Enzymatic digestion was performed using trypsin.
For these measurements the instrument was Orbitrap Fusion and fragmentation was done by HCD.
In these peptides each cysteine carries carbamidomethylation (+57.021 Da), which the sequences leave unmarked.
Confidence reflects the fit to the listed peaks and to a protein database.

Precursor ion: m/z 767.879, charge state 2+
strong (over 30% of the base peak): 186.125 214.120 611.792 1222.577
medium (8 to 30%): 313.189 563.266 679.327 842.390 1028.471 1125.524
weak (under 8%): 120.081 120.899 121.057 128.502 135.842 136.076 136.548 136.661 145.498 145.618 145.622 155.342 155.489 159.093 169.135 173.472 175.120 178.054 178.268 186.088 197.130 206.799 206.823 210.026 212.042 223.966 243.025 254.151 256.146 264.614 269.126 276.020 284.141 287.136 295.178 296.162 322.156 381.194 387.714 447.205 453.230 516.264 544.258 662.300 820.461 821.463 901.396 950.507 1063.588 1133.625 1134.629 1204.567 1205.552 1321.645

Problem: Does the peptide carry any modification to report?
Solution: No modifications to list.

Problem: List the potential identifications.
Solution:
1) NVVPPWYPEMFR: very high

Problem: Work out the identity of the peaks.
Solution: 120.081 -> Imm-F; 136.076 -> Imm-Y; 159.093 -> Imm-W; 169.135 -> internal VP-CO; 175.120 -> y1; 186.125 -> a2; 197.130 -> internal VP; 214.120 -> b2; 256.146 -> internal PW-CO; 284.141 -> internal PW; 295.178 -> b3-H2O; 296.162 -> b3-NH3; 313.189 -> b3; 381.194 -> internal PPW; 447.205 -> internal PWY; 453.230 -> y3; 544.258 -> internal PPWY; 563.266 -> y8^2+; 611.792 -> y9^2+; 662.300 -> y5-NH3; 679.327 -> y5; 842.390 -> y6; 1028.471 -> y7; 1125.524 -> y8; 1204.567 -> y9-H2O; 1205.552 -> y9-NH3; 1222.577 -> y9; 1321.645 -> y10

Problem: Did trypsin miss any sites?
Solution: No missed cleavages.

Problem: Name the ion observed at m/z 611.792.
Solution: That peak, m/z 611.792, is y9^2+: the last 9 residues (PPWYPEMFR), charge 2+.